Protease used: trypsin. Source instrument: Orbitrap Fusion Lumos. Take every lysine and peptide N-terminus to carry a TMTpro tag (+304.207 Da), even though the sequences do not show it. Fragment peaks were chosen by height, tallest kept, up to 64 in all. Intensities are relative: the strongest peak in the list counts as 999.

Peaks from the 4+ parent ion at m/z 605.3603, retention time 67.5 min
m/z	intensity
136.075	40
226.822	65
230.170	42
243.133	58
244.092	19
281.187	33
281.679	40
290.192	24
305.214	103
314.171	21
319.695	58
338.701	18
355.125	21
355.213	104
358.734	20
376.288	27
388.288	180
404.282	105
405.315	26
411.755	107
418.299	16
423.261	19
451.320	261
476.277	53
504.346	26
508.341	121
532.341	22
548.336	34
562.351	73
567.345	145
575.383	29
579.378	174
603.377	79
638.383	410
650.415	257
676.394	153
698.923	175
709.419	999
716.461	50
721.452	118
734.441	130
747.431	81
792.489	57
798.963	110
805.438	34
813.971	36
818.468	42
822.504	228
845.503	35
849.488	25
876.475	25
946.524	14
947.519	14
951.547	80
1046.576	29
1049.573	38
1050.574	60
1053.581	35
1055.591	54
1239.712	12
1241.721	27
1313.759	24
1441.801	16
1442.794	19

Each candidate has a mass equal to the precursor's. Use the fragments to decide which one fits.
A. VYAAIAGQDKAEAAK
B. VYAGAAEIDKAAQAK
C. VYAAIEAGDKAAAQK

The answer is C, VYAAIEAGDKAAAQK. A count of matched b and y ions gives 7 for A, 9 for B and 17 for C.

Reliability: near certain
Fragment annotation: 451.320 = y(1) | 579.378 = y(2) | 290.192 = y(2)^2 | 650.415 = y(3) | 721.452 = y(4) | 792.489 = y(5) | 698.923 = y(8)^2 | 734.441 = y(9)^2 | 798.963 = y(10)^2 | 404.282 = b(1) | 567.345 = b(2) | 638.383 = b(3) | 709.419 = b(4) | 822.504 = b(5) | 951.547 = b(6) | 813.971 = b(10)^2 | 849.488 = b(11)^2 | 562.351 = y(2)-NH3 | 281.679 = y(2)-NH3^2 | 376.288 = a(1) | 243.133 = internal-IE | 244.092 = internal-AGD | 314.171 = internal-AIE | 504.346 = internal-KA | 548.336 = internal-DK | 575.383 = internal-KAA | 676.394 = internal-AGDK | 136.075 = imm(Y) | 305.214 = cleaved tag